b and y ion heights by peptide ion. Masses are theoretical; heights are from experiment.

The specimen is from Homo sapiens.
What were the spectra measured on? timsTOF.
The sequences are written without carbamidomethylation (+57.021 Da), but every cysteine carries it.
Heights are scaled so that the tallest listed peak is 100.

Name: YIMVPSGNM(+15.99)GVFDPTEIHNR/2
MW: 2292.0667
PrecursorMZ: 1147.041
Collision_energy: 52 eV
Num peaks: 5
408.195 100 b(3)
507.264 100 b(4)
769.395 78 y(6)
866.448 62 y(7)
1128.543 59 y(9)

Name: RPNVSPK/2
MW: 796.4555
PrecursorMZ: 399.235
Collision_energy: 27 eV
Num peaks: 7
244.166 51 y(2)
331.198 31 y(3)
368.204 38 b(3)
467.272 100 b(4)
554.305 93 b(5)
641.362 22 y(6)
651.357 16 b(6)

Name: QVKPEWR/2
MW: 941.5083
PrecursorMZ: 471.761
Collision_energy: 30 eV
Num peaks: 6
361.198 37 y(2)
490.241 32 y(3)
582.325 14 b(5)
587.294 100 y(4)
715.389 33 y(5)
814.457 18 y(6)

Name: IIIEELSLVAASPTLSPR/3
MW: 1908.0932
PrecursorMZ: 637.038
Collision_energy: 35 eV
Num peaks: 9
359.204 45 y(3)
469.302 100 b(4)
598.345 55 b(5)
670.388 50 y(6)
757.420 45 y(7)
828.457 80 y(8)
899.495 45 y(9)
911.545 100 b(8)
1111.647 48 y(11)

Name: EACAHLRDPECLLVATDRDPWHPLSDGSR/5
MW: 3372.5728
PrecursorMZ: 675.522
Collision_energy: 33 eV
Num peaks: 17
319.172 100 y(3)
361.118 48 b(3)
521.231 54 y(5)
576.283 80 y(10)^2
590.264 52 b(10)^2
634.315 52 y(6)
670.280 81 b(11)^2
731.368 53 y(7)
819.885 69 y(14)^2
838.399 48 b(7)
855.403 54 y(15)^2
868.427 50 y(8)
961.479 66 y(17)^2
1054.504 8 y(9)
1160.544 55 b(20)^2
1179.521 51 b(10)
1253.584 84 b(21)^2